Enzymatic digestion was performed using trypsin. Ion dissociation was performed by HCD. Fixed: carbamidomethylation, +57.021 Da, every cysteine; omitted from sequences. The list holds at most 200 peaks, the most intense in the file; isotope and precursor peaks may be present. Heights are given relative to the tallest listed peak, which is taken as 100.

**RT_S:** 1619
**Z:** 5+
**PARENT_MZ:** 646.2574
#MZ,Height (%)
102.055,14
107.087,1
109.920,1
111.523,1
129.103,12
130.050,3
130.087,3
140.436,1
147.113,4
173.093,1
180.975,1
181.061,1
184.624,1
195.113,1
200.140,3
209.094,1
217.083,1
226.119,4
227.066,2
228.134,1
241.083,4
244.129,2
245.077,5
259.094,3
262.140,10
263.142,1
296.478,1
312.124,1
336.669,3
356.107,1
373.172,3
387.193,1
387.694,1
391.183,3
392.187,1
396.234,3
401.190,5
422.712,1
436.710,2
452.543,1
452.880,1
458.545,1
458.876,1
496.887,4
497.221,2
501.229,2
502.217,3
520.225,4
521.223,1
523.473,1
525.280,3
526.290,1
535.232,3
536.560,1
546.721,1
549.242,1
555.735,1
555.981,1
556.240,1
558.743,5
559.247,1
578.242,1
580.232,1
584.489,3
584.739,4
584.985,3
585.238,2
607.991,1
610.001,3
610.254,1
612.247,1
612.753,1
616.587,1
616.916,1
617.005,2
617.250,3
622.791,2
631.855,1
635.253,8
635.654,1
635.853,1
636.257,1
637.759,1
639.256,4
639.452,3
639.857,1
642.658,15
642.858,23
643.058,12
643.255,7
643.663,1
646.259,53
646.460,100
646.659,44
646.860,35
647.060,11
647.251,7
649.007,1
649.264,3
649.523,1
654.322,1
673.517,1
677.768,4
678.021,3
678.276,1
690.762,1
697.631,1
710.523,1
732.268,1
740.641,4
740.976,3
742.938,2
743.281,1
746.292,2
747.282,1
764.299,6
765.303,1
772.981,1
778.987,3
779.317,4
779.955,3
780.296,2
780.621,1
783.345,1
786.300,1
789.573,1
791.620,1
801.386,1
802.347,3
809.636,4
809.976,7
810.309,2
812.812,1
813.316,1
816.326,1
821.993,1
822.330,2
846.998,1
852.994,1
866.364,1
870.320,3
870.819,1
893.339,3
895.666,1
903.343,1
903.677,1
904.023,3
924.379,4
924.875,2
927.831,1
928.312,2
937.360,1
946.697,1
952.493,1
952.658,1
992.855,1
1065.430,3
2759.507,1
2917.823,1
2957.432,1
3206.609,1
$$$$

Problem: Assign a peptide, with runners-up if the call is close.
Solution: RKEEEEAEDKEDDEDKDEDEEDEEDK
Certainty: confident

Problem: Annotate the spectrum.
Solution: 147.113 -> y1, 262.140 -> y2, 391.183 -> y3, 520.225 -> y4, 635.253 -> y5, 764.299 -> y6, 893.339 -> y7, 690.762 -> y11 2+, 812.812 -> y13 2+, 870.320 -> y14 2+, 927.831 -> y15 2+, 742.938 -> y18 3+, 809.636 -> y20 3+, 895.666 -> y22 3+, 336.669 -> b5 2+, 801.386 -> b6, 401.190 -> b6 2+, 436.710 -> b7 2+, 501.229 -> b8 2+, 558.743 -> b9 2+, 622.791 -> b10 2+, 458.545 -> b11 3+, 496.887 -> b12 3+, 802.347 -> b13 2+, 535.232 -> b13 3+, 578.242 -> b14 3+, 924.379 -> b15 2+, 616.587 -> b15 3+, 697.631 -> b17 3+, 740.641 -> b18 3+, 778.987 -> b19 3+, 821.993 -> b20 3+, 903.343 -> b22 3+, 129.103 -> y1-H2O, 130.087 -> y1-NH3, 244.129 -> y2-H2O, 373.172 -> y3-H2O, 502.217 -> y4-H2O, 617.250 -> y5-H2O, 746.292 -> y6-H2O, 396.234 -> b3-H2O, 525.280 -> b4-H2O, 654.322 -> b5-H2O, 642.658 -> precursor-H2O 5+, 642.858 -> precursor-NH3 5+, 646.259 -> precursor 5+, 217.083 -> internal ED-CO, 227.066 -> internal ED-H2O, 241.083 -> internal EE-H2O, 245.077 -> internal ED, 259.094 -> internal EE, 102.055 -> imm. E, 263.142 -> y2 13C, 392.187 -> y3 13C, 458.876 -> b11 3+ 13C, 497.221 -> b12 3+ 13C, 559.247 -> b9 2+ 13C, 636.257 -> y5 13C, 643.058 -> precursor-NH3 5+ 13C, 643.255 -> precursor-NH3 5+ 13C2, 646.460 -> precursor 5+ 13C, 646.659 -> precursor 5+ 13C2, 646.860 -> precursor 5+ 13C3, 740.976 -> b18 3+ 13C, 765.303 -> y6 13C, 779.317 -> b19 3+ 13C, 809.976 -> y20 3+ 13C, 810.309 -> y20 3+ 13C2, 813.316 -> y13 2+ 13C, 822.330 -> b20 3+ 13C, 870.819 -> y14 2+ 13C, 903.677 -> b22 3+ 13C, 924.875 -> b15 2+ 13C

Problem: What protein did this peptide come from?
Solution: Calreticulin (CALR, P27797), residues 376 to 401.

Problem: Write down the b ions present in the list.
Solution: b5, b6, b7, b8, b9, b10, b11, b12, b13, b14, b15, b17, b18, b19, b20 and b22.